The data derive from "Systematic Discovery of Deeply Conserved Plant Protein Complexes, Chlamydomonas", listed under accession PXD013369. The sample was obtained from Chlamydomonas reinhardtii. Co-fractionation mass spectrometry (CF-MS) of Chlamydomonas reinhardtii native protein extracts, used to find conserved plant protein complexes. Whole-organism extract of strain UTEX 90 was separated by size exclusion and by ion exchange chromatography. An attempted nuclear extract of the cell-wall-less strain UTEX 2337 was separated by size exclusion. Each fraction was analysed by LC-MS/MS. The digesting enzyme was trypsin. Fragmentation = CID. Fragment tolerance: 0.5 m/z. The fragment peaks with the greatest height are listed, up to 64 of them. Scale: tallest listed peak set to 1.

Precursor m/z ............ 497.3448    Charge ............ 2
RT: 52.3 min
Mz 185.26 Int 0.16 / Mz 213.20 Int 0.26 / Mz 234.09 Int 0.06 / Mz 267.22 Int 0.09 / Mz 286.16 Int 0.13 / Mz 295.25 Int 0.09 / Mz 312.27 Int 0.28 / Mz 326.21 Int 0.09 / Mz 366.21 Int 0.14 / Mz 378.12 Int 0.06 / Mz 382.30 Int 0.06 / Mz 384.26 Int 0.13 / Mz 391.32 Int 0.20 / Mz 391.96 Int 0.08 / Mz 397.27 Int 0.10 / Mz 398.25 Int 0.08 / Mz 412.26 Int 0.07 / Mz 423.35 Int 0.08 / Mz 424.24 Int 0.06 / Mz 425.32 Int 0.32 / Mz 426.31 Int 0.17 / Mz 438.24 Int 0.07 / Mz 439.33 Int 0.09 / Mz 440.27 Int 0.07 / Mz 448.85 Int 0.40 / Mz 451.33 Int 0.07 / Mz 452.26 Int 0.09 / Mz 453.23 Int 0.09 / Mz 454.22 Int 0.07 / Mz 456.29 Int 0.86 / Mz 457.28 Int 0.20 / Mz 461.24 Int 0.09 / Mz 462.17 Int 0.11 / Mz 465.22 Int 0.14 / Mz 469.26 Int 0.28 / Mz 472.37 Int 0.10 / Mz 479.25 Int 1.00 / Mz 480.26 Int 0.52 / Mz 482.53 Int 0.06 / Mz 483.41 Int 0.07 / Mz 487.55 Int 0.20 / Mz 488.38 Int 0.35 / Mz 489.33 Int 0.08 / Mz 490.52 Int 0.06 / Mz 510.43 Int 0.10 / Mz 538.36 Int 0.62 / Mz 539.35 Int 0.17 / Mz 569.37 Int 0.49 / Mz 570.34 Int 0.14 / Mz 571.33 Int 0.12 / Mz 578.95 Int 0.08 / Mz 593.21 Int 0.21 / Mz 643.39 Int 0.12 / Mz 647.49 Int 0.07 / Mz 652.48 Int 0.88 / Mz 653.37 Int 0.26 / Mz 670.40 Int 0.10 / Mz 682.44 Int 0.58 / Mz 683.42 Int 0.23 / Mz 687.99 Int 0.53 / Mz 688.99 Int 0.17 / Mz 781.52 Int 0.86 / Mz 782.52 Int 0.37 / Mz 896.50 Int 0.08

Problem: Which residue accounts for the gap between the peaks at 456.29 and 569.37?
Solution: Here the gap is 113.08, a match for leucine or isoleucine (L/I) with its residue mass of 113.08.

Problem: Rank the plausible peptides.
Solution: VLVLLPLAR, almost certain

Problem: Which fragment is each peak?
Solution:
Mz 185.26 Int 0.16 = a2 / Mz 213.20 Int 0.26 = b2 / Mz 234.09 Int 0.06 = ? / Mz 267.22 Int 0.09 = ? / Mz 286.16 Int 0.13 = ? / Mz 295.25 Int 0.09 = ? / Mz 312.27 Int 0.28 = b3 / Mz 326.21 Int 0.09 = ? / Mz 366.21 Int 0.14 = ? / Mz 378.12 Int 0.06 = ? / Mz 382.30 Int 0.06 = ? / Mz 384.26 Int 0.13 = ? / Mz 391.32 Int 0.20 = y7++ / Mz 391.96 Int 0.08 = ? / Mz 397.27 Int 0.10 = a4 / Mz 398.25 Int 0.08 = ? / Mz 412.26 Int 0.07 = ? / Mz 423.35 Int 0.08 = ? / Mz 424.24 Int 0.06 = ? / Mz 425.32 Int 0.32 = b4 / Mz 426.31 Int 0.17 = ? / Mz 438.24 Int 0.07 = y4-H2O / Mz 439.33 Int 0.09 = ? / Mz 440.27 Int 0.07 = ? / Mz 448.85 Int 0.40 = ? / Mz 451.33 Int 0.07 = ? / Mz 452.26 Int 0.09 = ? / Mz 453.23 Int 0.09 = ? / Mz 454.22 Int 0.07 = ? / Mz 456.29 Int 0.86 = y4 / Mz 457.28 Int 0.20 = y4 isotope / Mz 461.24 Int 0.09 = ? / Mz 462.17 Int 0.11 = ? / Mz 465.22 Int 0.14 = ? / Mz 469.26 Int 0.28 = ? / Mz 472.37 Int 0.10 = ? / Mz 479.25 Int 1.00 = ? / Mz 480.26 Int 0.52 = ? / Mz 482.53 Int 0.06 = ? / Mz 483.41 Int 0.07 = ? / Mz 487.55 Int 0.20 = ? / Mz 488.38 Int 0.35 = precursor-H2O++ / Mz 489.33 Int 0.08 = ? / Mz 490.52 Int 0.06 = ? / Mz 510.43 Int 0.10 = a5 / Mz 538.36 Int 0.62 = b5 / Mz 539.35 Int 0.17 = b5 isotope / Mz 569.37 Int 0.49 = y5 / Mz 570.34 Int 0.14 = y5 isotope / Mz 571.33 Int 0.12 = ? / Mz 578.95 Int 0.08 = ? / Mz 593.21 Int 0.21 = ? / Mz 643.39 Int 0.12 = ? / Mz 647.49 Int 0.07 = ? / Mz 652.48 Int 0.88 = ? / Mz 653.37 Int 0.26 = ? / Mz 670.40 Int 0.10 = ? / Mz 682.44 Int 0.58 = y6 / Mz 683.42 Int 0.23 = y6 isotope / Mz 687.99 Int 0.53 = ? / Mz 688.99 Int 0.17 = ? / Mz 781.52 Int 0.86 = y7 / Mz 782.52 Int 0.37 = y7 isotope / Mz 896.50 Int 0.08 = ?

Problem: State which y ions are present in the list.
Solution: y4, y5, y6 and y7.

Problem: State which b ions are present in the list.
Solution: b2, b3, b4 and b5.